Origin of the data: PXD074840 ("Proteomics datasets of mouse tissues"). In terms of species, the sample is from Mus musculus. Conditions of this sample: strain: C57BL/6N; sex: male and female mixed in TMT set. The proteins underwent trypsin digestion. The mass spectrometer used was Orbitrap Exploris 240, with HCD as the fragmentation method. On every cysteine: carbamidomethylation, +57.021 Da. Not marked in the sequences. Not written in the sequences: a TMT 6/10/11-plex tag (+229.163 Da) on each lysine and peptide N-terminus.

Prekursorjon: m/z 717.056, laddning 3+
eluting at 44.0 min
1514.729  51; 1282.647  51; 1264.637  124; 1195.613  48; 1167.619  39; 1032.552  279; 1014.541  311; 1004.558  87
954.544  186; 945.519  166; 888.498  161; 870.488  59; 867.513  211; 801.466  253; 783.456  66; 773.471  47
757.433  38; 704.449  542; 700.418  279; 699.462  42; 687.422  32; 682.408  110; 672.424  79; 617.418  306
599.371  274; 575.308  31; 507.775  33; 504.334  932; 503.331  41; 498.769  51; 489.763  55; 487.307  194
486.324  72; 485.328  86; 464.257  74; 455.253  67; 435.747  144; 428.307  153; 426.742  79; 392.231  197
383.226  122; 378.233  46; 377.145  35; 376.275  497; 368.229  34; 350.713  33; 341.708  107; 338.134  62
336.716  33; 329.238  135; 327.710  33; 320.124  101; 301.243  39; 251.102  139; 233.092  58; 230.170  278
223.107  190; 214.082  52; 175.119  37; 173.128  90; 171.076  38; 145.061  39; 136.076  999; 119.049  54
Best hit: VVGNTTSGSYSYSIQK
Match probability: 0.99
Runners-up: none
Calculated monoisotopic mass: 2148.1468 Da | Share of listed intensity explained: 83% | Cleavages seen: 15 of 15 | Source protein: Dimethylglycine dehydrogenase, mitochondrial (Dmgdh, Q9DBT9) | Location: 789-804 | Taxon: Mus musculus | Measured neutral mass: 2148.146 Da | Residues the ladder does not order: none
Identified fragments:
imm. Y 136.076
SG internal 145.061
SY-CO internal 223.107
tag ion 230.170
SY-H2O internal 233.092
SY internal 251.102
a1 301.243
SYS-H2O internal 320.124
b1 329.238
SYS internal 338.134
y1 376.275
b2 428.307
b3 485.328
y2-H2O 486.324
y2-NH3 487.307
y2 504.334
b4 599.371
y3 617.418
a5 672.424
b5-H2O 682.408
y4-NH3 687.422
b5 700.418
y4 704.449
a6 773.471
b6-H2O 783.456
b6 801.466
y5 867.513
b7-H2O 870.488
b7 888.498
b8 945.519
y6 954.544
a9 1004.558
b9-H2O 1014.541
b9 1032.552
a10 1167.619
b10 1195.613
b11-H2O 1264.637
b11 1282.647
b13-H2O 1514.729